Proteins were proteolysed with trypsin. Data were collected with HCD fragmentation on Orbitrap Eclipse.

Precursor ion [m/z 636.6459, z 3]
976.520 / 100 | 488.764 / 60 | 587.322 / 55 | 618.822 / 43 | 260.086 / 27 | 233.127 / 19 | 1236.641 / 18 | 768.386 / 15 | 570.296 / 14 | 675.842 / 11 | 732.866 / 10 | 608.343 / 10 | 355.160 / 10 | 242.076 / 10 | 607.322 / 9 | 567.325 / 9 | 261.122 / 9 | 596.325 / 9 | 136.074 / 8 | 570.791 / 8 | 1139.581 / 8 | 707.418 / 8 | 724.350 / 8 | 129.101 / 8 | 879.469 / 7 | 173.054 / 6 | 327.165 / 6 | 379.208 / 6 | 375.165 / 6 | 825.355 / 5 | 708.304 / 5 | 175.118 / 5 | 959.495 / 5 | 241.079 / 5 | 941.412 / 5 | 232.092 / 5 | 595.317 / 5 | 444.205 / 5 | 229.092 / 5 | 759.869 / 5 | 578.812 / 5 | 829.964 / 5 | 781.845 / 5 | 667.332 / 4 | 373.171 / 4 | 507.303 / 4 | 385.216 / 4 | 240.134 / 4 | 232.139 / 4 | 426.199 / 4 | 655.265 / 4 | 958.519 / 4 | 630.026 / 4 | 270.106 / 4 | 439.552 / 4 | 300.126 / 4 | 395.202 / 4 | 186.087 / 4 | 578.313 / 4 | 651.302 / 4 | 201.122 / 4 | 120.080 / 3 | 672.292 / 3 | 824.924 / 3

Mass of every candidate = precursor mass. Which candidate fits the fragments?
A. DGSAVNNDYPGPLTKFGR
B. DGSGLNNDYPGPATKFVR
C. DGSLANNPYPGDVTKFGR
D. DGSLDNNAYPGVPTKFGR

(C)

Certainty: 99%
Peak annotations:
y_1 +R 175.118
y_2 +G 232.139
y_3 +F 379.208
y_4 +K 507.303
y_5 +T 608.343
y_6 +V 707.418
y_8 +GD 879.469
y_9 +P 976.520
y_9²⁺ 488.764
y_10 +Y 1139.581
y_10²⁺ 570.296
y_11 +P 1236.641
y_11²⁺ 618.822
y_12²⁺ +N 675.842
y_13²⁺ +N 732.866
y_14²⁺ +A 768.386
y_15²⁺ +L 824.924
b_2 +DG 173.054
b_3 +S 260.086
b_4 +L 373.171
b_5 +A 444.205
b_7 +NN 672.292
y_9-H2O 958.519
y_9-NH3 959.495
y_12-NH3²⁺ 667.332
y_13-NH3²⁺ 724.350
y_14-NH3²⁺ 759.869
b_3-H2O 242.076
b_4-H2O 355.160
b_5-H2O 426.199
b_7-NH3 655.265
a_3 232.092
internal AN 186.087
internal SL 201.122
internal NN 229.092
internal PY-CO 233.127
internal PY 261.122
internal PGD 270.106
internal NPY 375.165
F immonium 120.080
Y immonium 136.074